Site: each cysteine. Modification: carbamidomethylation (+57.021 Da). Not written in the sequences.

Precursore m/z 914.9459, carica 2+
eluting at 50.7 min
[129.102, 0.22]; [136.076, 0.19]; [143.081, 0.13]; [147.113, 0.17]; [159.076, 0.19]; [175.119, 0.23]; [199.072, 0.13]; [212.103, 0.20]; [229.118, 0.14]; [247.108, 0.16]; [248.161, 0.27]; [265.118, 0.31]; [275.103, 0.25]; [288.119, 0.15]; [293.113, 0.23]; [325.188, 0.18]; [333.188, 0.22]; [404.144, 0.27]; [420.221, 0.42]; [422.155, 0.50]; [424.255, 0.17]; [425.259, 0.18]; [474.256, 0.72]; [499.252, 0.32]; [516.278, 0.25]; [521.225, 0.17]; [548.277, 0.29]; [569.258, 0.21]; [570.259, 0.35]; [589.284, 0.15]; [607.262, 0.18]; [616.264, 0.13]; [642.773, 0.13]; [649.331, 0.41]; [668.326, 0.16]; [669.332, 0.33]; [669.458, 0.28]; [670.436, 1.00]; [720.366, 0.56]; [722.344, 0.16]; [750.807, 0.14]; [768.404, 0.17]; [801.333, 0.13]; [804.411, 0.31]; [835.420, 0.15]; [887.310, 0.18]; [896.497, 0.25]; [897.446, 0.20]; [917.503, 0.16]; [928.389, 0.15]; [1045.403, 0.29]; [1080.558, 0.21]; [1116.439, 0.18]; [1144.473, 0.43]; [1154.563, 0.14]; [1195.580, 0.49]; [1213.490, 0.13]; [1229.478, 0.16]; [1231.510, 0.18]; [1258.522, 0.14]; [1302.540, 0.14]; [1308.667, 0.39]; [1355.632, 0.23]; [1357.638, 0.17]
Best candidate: unidentified
Neutral mass: 1827.877 Da

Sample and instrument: Sample details: organism: Metallosphaera javensis and Candidatus Micrarchaeota ARM-1; material: whole cells; treatment: co-culture with symbiont ARM-1. Proteolysis: trypsin. The mass spectrometer used was Orbitrap Exploris 480, with HCD as the fragmentation method.